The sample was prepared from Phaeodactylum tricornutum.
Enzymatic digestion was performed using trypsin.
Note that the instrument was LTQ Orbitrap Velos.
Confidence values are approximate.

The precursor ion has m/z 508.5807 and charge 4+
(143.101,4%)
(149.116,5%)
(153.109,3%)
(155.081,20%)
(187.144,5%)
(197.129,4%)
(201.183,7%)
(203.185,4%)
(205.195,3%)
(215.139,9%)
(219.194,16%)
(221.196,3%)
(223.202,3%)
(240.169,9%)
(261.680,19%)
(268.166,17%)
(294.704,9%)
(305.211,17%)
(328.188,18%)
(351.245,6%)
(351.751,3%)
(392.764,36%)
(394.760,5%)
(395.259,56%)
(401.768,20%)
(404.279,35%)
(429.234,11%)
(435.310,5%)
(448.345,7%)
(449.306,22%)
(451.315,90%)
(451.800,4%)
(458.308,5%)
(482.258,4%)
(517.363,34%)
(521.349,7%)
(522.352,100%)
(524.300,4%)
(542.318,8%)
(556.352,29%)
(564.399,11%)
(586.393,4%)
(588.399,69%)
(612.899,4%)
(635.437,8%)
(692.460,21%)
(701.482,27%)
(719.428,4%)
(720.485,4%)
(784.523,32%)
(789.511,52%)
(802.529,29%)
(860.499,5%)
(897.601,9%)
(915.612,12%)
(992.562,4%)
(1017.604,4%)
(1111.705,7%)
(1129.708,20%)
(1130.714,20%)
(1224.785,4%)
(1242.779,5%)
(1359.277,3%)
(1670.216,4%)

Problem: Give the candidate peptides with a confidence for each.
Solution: (itraq8)-VLALTLVDLPGIAK(itraq8)
ID confidence: 0.99
Also possible: none close

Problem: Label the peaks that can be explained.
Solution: internal PG at 155.081, internal LT-CO at 187.144, internal LT-H2O at 197.129, internal LT at 215.139, y_2++ at 261.680, internal LPG at 268.166, whole tag at 305.211, y_5++ at 395.259, b_1 at 404.279, internal TLVD at 429.234, y_1 at 451.315, y_6++ at 451.800, b_2 at 517.363, y_2 at 522.352, b_3 at 588.399, y_3 at 635.437, y_4 at 692.460, b_4 at 701.482, b_5-H2O at 784.523, y_5 at 789.511, b_5 at 802.529, b_6-H2O at 897.601, b_6 at 915.612, b_8-H2O at 1111.705, b_8 at 1129.708, b_8 13C at 1130.714, b_9-H2O at 1224.785